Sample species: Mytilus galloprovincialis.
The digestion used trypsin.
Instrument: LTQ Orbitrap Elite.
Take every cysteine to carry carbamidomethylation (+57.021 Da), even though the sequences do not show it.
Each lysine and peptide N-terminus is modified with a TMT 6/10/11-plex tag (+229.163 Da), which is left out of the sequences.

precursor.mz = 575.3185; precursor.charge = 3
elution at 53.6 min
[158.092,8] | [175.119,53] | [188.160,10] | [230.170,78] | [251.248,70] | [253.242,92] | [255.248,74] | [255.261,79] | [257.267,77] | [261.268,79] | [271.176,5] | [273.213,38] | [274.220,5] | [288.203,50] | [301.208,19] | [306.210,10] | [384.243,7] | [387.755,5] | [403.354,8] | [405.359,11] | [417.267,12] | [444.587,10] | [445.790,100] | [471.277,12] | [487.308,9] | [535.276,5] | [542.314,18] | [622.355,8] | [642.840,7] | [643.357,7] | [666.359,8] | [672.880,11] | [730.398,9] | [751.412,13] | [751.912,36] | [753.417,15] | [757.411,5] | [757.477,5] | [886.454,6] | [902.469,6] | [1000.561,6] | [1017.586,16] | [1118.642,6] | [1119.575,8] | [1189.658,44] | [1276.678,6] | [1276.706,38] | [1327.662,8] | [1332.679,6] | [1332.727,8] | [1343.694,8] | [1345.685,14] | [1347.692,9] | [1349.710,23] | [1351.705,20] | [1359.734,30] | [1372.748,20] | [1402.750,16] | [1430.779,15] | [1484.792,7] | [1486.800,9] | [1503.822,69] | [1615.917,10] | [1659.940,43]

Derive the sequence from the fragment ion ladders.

The precursor, m/z 575.3185 with charge state 3+, has neutral mass 1722.934 Da.

y ladder, read from the C-terminal end, beginning with water plus a proton (19.018):
y1 175.119: +156.101 = R
y2 288.203: +113.084 = L/I
y 1017.586: +729.383 = an unresolved gap
y 1118.642: +101.056 = T
y 1276.706: +158.064 = tentatively A + S, or G + T, order unknown
From the end of the y ladder to the whole peptide (MH+): 447.23 = tentatively A + M(+15.99), or M + S, after taking off the terminal +229.16, order unknown

b ladder as read from the N-terminus, with a proton (1.007) as the base:
b1 301.208: +300.201 = A with the terminal +229.16
b3 535.276: +234.068 = tentatively M(+15.99) + S, order unknown

Across the two ladders, b 301.208 to the complement of y 1276.706: 147.03 = M(+15.99)
Across the two ladders, b 535.276 to the complement of y 1276.706: 87.03 = S
Across the two ladders, b 535.276 to the complement of y 1118.642: 71.03 = A

These steps get as far as AM[Oxidation]SAT{729.383}LR, leaving the gaps open. L = Leu or Ile.

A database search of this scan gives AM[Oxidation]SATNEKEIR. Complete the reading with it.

Gap 729.383 -> NEK[TMT6plex]E (729.386)
The peptide's calculated mass is 1722.934 Da.

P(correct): 0.99
Assigned peaks:
175.119  y1 +R
288.203  y2 +I
387.755  y4²⁺ +KE
1017.586  y6 +NE
1118.642  y7 +T
1276.706  y9 +SA
301.208  b1 +A
535.276  b3 +M[Oxidation]S
158.092  y1-NH3
271.176  y2-NH3
757.477  y4-NH3
1000.561  y6-NH3
1359.734  y10-CH4SO
384.243  b2-CH4SO
471.277  b3-CH4SO
542.314  b4-CH4SO
643.357  b5-CH4SO
1372.748  b9-CH4SO
273.213  a1
230.170  whole tag